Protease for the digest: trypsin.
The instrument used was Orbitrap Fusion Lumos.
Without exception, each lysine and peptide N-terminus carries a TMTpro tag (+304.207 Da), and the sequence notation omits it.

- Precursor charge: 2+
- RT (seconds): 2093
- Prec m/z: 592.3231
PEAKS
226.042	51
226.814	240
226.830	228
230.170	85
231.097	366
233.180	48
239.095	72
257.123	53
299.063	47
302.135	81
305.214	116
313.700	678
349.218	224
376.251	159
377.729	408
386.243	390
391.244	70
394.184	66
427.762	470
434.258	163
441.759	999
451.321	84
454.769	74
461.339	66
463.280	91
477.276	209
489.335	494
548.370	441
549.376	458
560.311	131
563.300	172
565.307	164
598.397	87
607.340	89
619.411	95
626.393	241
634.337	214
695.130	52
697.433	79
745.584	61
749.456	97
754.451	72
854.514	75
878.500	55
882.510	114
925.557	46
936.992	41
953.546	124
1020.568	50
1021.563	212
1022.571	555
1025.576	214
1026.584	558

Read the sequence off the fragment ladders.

For precursor m/z 592.3231 and charge 2+: neutral mass 1182.632 Da.

With a proton (1.007) as the starting point, the b ladder from the N-terminus reads:
b1 376.251: +375.244 = A with the terminal +304.21
b2 489.335: +113.084 = L/I
b3 626.393: +137.058 = H
b4 697.433: +71.040 = A
b5 754.451: +57.018 = G
b6 882.510: +128.059 = Q
b7 953.546: +71.036 = A
End of the b ladder to MH+ - H2O: 212.08 = maybe D + P; order not shown

Result: ALHAGQA[gap 212.08], incomplete where a mass is shown. L = Leu or Ile.

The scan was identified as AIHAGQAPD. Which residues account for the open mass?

The gap of 212.08 is PD, calculated 212.080.
Whole peptide: calculated 1182.632 Da, measured 1182.632.

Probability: 0.99
Annotation: y2+ at 231.097 | y3+ at 302.135 | b1+ at 376.251 | b2+ at 489.335 | b3+ at 626.393 | b4+ at 697.433 | b4++ at 349.218 | b5+ at 754.451 | b5++ at 377.729 | b6+ at 882.510 | b6++ at 441.759 | b7+ at 953.546 | b7++ at 477.276 | a2+ at 461.339 | a3+ at 598.397 | a6+ at 854.514 | a7+ at 925.557 | internal AGQ at 257.123 | internal HAGQ at 394.184 | cleaved tag at 305.214